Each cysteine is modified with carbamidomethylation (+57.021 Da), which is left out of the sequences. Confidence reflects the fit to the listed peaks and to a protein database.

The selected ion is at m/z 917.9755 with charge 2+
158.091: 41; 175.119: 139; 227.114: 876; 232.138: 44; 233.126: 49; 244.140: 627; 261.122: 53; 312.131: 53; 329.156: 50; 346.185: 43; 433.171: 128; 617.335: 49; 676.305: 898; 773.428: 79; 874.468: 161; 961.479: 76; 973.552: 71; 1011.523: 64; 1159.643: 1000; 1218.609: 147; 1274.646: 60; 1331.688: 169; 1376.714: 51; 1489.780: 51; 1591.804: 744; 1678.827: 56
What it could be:
#1 SRPYGDSVVTGVGTINGR (0.99)
Modifications: none | Elemental formula: C77H127N25O27 | Calculated monoisotopic mass: 1833.9333 Da | Cleavages seen: 10 of 17 | Precursor neutral mass: 1833.936 Da | Order not shown by the fragments: S1-R2, P3-Y4, G5-D6, S7-V8, G11-V12, G13-I15
Annotated peaks: 158.091 is y1-NH3; 175.119 is y1; 227.114 is b2-NH3; 232.138 is y2; 233.126 is internal PY-CO; 244.140 is b2; 261.122 is internal PY; 329.156 is y3-NH3; 346.185 is y3; 433.171 is internal PYGD; 617.335 is y6; 676.305 is b6; 773.428 is y8; 874.468 is y9; 961.479 is b9; 973.552 is y10; 1159.643 is y12; 1218.609 is b12; 1331.688 is y14; 1489.780 is b15; 1591.804 is y16

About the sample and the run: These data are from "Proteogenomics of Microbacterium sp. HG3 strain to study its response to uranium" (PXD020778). The sample under study is from Microbacterium sp. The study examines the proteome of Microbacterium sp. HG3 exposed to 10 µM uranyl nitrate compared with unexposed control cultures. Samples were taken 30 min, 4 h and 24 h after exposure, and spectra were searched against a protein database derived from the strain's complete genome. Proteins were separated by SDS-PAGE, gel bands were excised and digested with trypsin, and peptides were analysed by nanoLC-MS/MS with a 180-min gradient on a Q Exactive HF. Conditions of this sample: strain: HG3. Digest: trypsin. The mass spectrometer used for acquisition was Q Exactive HF.